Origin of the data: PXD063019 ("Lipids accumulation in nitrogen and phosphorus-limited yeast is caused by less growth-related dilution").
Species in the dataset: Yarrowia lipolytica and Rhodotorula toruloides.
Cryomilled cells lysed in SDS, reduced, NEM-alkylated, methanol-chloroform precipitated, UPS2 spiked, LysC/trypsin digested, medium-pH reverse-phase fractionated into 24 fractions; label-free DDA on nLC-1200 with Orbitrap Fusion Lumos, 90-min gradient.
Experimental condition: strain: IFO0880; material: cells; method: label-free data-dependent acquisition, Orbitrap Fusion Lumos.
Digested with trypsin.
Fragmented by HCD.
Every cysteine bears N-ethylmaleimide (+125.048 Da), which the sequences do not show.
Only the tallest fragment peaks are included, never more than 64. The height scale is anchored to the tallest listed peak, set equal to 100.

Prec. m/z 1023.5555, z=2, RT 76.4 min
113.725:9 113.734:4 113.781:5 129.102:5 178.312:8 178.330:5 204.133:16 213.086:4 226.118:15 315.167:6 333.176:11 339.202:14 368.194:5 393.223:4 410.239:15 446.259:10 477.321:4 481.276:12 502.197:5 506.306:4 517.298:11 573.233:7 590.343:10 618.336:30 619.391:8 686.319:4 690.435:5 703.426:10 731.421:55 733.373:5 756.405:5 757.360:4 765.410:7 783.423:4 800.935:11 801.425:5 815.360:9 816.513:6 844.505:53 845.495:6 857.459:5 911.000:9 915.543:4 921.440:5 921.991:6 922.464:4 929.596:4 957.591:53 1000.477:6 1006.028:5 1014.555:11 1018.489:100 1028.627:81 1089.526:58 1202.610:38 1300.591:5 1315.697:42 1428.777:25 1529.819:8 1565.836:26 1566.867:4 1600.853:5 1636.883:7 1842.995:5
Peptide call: PQLAAHLLLAPGMSEALEGK
Estimated probability: 0.99
Modifications: none | Monoisotopic mass: 2045.0979 Da | Mass error: -0.7 ppm | Matched intensity: 89% | Measured neutral mass: 2045.096 Da | Residues the ladder does not order: P1-Q2, G12-M13, S14-E15, G19-K20
Peak identities: y1-H2O+ 129.102, y2+ 204.133, b2+ 226.118, y3-H2O+ 315.167, y3+ 333.176, b3+ 339.202, LAAH internal 393.223, b4+ 410.239, y4+ 446.259, HLLL internal 477.321, b5+ 481.276, PGMSE internal 502.197, b10-NH3++ 506.306, y5+ 517.298, PGMSEA internal 573.233, a6+ 590.343, b6+ 618.336, a7+ 703.426, b7+ 731.421, y7+ 733.373, b15-H2O++ 756.405, b15++ 765.410, y15++ 783.423, b16++ 800.935, a8+ 816.513, b8+ 844.505, y18++ 911.000, y9+ 921.440, b18++ 921.991, a9+ 929.596, b9+ 957.591, y10-H2O+ 1000.477, p-H2O++ 1014.555, y10+ 1018.489, b10+ 1028.627, y11+ 1089.526, y12+ 1202.610, y13+ 1315.697, y14+ 1428.777, b15+ 1529.819, y15+ 1565.836, b16+ 1600.853, y16+ 1636.883, b18+ 1842.995